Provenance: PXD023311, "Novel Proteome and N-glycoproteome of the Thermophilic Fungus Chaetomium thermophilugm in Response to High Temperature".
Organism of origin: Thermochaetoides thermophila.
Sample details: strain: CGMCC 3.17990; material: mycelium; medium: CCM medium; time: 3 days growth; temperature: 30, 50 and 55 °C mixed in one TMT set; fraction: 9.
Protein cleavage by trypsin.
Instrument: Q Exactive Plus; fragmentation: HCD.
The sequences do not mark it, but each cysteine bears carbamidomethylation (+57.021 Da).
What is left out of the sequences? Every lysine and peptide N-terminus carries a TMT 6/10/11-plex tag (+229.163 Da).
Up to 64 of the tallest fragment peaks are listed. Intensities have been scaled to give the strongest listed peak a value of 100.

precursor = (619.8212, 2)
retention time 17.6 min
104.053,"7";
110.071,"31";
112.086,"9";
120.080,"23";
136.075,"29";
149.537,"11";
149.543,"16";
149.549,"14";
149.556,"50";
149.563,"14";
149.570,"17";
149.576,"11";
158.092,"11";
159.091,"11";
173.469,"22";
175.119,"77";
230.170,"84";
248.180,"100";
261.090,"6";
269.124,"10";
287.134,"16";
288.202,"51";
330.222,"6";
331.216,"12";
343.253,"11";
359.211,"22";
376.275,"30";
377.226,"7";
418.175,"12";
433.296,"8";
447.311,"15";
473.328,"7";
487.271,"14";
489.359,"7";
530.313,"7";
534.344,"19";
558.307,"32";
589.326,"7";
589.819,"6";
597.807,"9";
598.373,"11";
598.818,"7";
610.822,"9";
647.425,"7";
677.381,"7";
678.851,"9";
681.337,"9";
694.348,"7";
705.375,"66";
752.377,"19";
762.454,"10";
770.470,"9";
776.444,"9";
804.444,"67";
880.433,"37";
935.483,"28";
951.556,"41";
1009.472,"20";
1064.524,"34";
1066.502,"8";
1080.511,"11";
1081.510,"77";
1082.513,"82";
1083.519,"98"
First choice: EQAFVMER (confidence 99%)
Chemical formula: C51[13C]4H88N13[15N]O16S
Calculated monoisotopic mass: 1237.6328 Da
Intensity explained: 40%
Bonds covered: 7 of 7
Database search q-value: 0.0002
From protein: Pre-mRNA-splicing factor SYF1 (CTHT_0033880, G0S620)
Measured neutral mass: 1237.628 Da
Peak assignments: 175.12 is y1 +R, 681.34 is y5, 752.38 is y6 +A, 880.43 is y7 +Q, 359.21 is b1 +E, 487.27 is b2 +Q, 558.31 is b3 +A, 705.38 is b4 +F, 804.44 is b5 +V, 935.48 is b6 +M, 1064.52 is b7 +E, 158.09 is y1-NH3, 287.13 is y2-NH3, 418.18 is y3-NH3, 331.22 is a1, 530.31 is a3, 677.38 is a4, 776.44 is a5, 610.82 is parent-H2O(2+), 104.05 is immonium M, 112.09 is immonium R-NH3, 120.08 is immonium F, 230.17 is intact tag